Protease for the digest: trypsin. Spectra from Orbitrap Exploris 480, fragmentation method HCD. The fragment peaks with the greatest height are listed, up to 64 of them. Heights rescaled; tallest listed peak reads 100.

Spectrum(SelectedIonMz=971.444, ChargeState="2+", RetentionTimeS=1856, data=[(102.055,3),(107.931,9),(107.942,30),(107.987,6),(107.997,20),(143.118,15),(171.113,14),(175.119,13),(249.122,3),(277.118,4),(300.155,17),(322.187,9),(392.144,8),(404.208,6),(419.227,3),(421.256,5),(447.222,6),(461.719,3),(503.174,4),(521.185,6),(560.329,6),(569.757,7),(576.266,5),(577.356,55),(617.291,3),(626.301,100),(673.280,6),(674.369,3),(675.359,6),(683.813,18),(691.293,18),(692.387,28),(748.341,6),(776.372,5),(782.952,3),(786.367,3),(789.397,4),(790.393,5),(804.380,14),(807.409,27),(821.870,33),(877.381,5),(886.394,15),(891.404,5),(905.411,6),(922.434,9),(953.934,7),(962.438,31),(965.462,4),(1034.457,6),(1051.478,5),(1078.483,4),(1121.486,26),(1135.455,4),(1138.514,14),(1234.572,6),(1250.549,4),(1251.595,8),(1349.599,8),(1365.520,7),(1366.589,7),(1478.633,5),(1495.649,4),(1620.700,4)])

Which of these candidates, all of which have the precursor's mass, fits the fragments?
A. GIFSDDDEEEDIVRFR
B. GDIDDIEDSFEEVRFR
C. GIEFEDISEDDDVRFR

C.

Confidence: 99%
Annotation:
mz,ion
102.055,immonium E
143.118,a2
171.113,b2
175.119,y1
249.122,internal-EF-CO
277.118,internal-EF
300.155,b3
322.187,y2
392.144,internal-FED
419.227,a4
447.222,b4
521.185,internal-EFED
560.329,y4-NH3
569.757,y9²⁺
576.266,b5
577.356,y4
617.291,y10-H2O²⁺
626.301,y10²⁺
673.280,b6-H2O
674.369,y5-H2O
675.359,y5-NH3
683.813,y11²⁺
691.293,b6
692.387,y5
748.341,y12²⁺
786.367,b7-H2O
789.397,y6-H2O
804.380,b7
807.409,y6
821.870,y13²⁺
877.381,y14-H2O²⁺
886.394,y14²⁺
891.404,b8
905.411,y7-NH3
922.434,y7
962.438,parent-H2O²⁺
1034.457,y8-NH3
1051.478,y8
1121.486,y9-NH3
1138.514,y9
1234.572,y10-NH3
1251.595,y10
1349.599,y11-NH3
1365.520,b12
1478.633,y12-NH3
1620.700,b14